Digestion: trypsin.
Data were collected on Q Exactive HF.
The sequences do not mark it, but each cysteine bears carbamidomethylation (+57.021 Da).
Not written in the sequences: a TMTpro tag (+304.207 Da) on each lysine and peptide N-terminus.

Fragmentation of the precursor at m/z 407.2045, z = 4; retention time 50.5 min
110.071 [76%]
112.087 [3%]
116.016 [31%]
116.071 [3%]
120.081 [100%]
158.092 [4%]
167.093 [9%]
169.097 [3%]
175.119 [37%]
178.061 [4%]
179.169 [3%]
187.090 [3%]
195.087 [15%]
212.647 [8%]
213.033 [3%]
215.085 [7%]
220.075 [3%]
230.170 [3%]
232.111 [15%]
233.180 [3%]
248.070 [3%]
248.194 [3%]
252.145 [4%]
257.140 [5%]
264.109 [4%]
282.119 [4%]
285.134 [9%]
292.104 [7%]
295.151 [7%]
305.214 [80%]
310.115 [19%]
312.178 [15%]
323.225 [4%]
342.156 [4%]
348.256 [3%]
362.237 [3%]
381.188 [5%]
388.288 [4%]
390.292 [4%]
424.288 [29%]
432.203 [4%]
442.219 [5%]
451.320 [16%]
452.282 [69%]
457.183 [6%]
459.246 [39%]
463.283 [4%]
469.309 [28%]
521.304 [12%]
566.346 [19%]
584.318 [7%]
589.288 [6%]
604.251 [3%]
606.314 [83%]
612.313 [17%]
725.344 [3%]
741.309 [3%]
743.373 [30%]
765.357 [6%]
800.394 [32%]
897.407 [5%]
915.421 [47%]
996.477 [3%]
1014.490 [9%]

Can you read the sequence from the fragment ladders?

The precursor ion at m/z 407.2045 carries charge 4+, so its neutral mass is 1624.789 Da.

The y ions, taken from the C-terminus, build up from water plus a proton (19.018):
y1 175.119: +156.101 = R
y2 312.178: +137.059 = H
y3 459.246: +147.068 = F
y4 606.314: +147.068 = F
y5 743.373: +137.059 = H
y6 800.394: +57.021 = G
y7 915.421: +115.027 = D
y8 1014.490: +99.069 = V
Taking the last y ion from MH+ leaves 611.31 = a gap that could be C(+57.02) + F, after taking off the terminal +304.21

b series, N-terminal residue first, counted from a proton (1.007):
b1 452.282: +451.275 = F with the terminal +304.21
b2 612.313: +160.031 = C(+57.02)

The assignment is FCVDGHFFHR, and calculation gives its mass as 1624.789 Da.

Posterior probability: 0.99
Explained peaks: 110.07: imm H, 112.09: imm R-NH3, 120.08: imm F, 158.09: y1-NH3, 167.09: internal GH-CO, 175.12: y1, 195.09: internal GH, 257.14: internal HF-CO, 285.13: internal HF, 295.15: y2-NH3, 305.21: cleaved tag, 310.12: internal DGH, 312.18: y2, 342.16: internal GHF, 424.29: a1, 432.20: internal HFF, 442.22: y3-NH3, 452.28: b1, 457.18: internal DGHF, 459.25: y3, 584.32: a2, 589.29: y4-NH3, 606.31: y4, 612.31: b2, 743.37: y5, 800.39: y6, 897.41: y7-H2O, 915.42: y7, 996.48: y8-H2O, 1014.49: y8